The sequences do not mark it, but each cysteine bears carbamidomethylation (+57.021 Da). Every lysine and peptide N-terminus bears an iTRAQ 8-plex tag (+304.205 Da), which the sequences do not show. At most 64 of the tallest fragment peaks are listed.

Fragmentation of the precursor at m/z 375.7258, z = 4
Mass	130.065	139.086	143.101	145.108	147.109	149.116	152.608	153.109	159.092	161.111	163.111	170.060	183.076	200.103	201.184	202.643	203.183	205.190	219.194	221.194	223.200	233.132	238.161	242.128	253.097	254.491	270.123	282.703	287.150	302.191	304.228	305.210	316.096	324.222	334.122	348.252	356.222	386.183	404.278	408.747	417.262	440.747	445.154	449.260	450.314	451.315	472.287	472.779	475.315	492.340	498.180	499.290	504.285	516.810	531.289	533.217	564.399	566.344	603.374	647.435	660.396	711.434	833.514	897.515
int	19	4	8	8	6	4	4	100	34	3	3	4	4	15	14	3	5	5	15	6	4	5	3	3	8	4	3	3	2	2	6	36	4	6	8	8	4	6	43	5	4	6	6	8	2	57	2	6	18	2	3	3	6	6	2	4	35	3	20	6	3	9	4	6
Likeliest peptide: VAQWM(+15.99)LK [0.99]
Modifications: oxidation on M5
Molecular formula: C55[13C]14H114N16[15N]2O16S
Intensity explained: 48%
Bond coverage: 6 of 6
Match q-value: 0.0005
Peaks accounted for:
m/z 451.32: y1 +K
m/z 564.40: y2 +L
m/z 282.70: y2++
m/z 711.43: y3 +M(+15.99)
m/z 356.22: y3++
m/z 897.52: y4 +W
m/z 449.26: y4++
m/z 404.28: b1 +V
m/z 475.32: b2 +A
m/z 603.37: b3 +Q
m/z 647.44: y3-CH4SO
m/z 324.22: y3-CH4SO++
m/z 833.51: y4-CH4SO
m/z 417.26: y4-CH4SO++
m/z 440.75: y4-NH3++
m/z 386.18: internal AQW
m/z 533.22: internal AQWM(+15.99)
m/z 159.09: imm(W)
m/z 305.21: tag ion

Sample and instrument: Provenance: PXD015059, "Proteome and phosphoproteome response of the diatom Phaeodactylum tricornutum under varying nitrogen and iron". The sample comes from Phaeodactylum tricornutum. The sample: material: cells. The digestion used trypsin. Acquisition was done on LTQ Orbitrap Velos.